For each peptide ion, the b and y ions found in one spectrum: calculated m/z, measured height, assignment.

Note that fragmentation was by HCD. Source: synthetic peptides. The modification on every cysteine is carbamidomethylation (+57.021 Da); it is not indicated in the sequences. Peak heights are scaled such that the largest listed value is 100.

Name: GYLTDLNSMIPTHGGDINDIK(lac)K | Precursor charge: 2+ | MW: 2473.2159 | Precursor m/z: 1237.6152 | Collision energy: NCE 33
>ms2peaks
147.113(39) (y1)
221.092(44) (b2)
334.176(25) (b3)
347.229(100) (y2)
435.224(16) (b4)
460.313(21) (y3)
550.251(12) (b5)
689.383(16) (y5)
777.378(68) (b7)
849.430(14) (y15++)
1031.537(17) (y9)
1108.534(30) (b10)
1168.596(13) (y10)
1366.696(57) (y12)

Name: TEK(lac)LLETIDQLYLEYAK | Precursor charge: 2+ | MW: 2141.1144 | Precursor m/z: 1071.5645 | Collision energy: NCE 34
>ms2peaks
147.113(15) (y1)
218.150(13) (y2)
231.098(12) (b2)
381.213(28) (y3)
431.214(100) (b3)
510.256(22) (y4)
514.277(3) (y8++)
544.298(25) (b4)
623.340(26) (y5)
657.382(10) (b5)
786.403(34) (y6)
899.487(11) (y7)
1027.546(14) (y8)
1142.573(24) (y9)
1255.657(15) (y10)
1356.705(29) (y11)
1485.747(26) (y12)
1598.831(22) (y13)
1711.915(7) (y14)

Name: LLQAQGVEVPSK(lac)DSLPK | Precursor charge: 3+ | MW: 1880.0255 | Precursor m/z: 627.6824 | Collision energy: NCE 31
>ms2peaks
147.113(16) (y1)
227.175(9) (b2)
244.166(38) (y2)
355.234(9) (b3)
357.250(5) (y3)
380.216(2) (y6++)
423.732(1) (y7++)
426.271(7) (b4)
444.282(12) (y4)
472.258(100) (y8++)
521.793(5) (y9++)
554.330(8) (b5)
559.309(7) (y5)
611.351(19) (b6)
710.420(44) (b7)
759.425(3) (y6)
839.462(22) (b8)
846.457(41) (y7)
938.531(7) (b9)
943.509(79) (y8)
1042.578(1) (y9)
1171.620(3) (y10)

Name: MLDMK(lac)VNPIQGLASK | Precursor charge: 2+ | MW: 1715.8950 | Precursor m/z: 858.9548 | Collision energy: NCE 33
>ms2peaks
147.113(91) (y1)
234.145(20) (y2)
245.132(18) (b2)
305.182(15) (y3)
360.159(90) (b3)
475.287(27) (y5)
603.346(58) (y6)
813.483(59) (y8)
927.526(100) (y9)
1026.594(55) (y10)
1226.710(22) (y11)
1472.778(20) (y13)

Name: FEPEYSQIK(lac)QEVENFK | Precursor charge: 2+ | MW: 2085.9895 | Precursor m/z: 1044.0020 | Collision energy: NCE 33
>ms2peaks
147.113(19) (y1)
277.118(36) (b2)
294.181(31) (y2)
374.171(5) (b3)
408.224(44) (y3)
503.214(4) (b4)
537.267(56) (y4)
636.335(35) (y5)
666.277(6) (b5)
753.309(2) (b6)
765.378(37) (y6)
792.899(1) (y12++)
881.368(2) (b7)
893.436(48) (y7)
905.947(17) (y14++)
994.452(4) (b8)
1093.552(100) (y8)
1206.636(48) (y9)
1334.695(19) (y10)
1421.727(58) (y11)
1584.790(27) (y12)
1713.833(4) (y13)
1810.886(9) (y14)

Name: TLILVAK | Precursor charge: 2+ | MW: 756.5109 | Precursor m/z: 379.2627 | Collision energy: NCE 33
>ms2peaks
147.113(48) (y1)
215.139(42) (b2)
218.150(100) (y2)
317.218(54) (y3)
328.223(4) (b3)
430.302(46) (y4)
543.386(47) (y5)
656.471(6) (y6)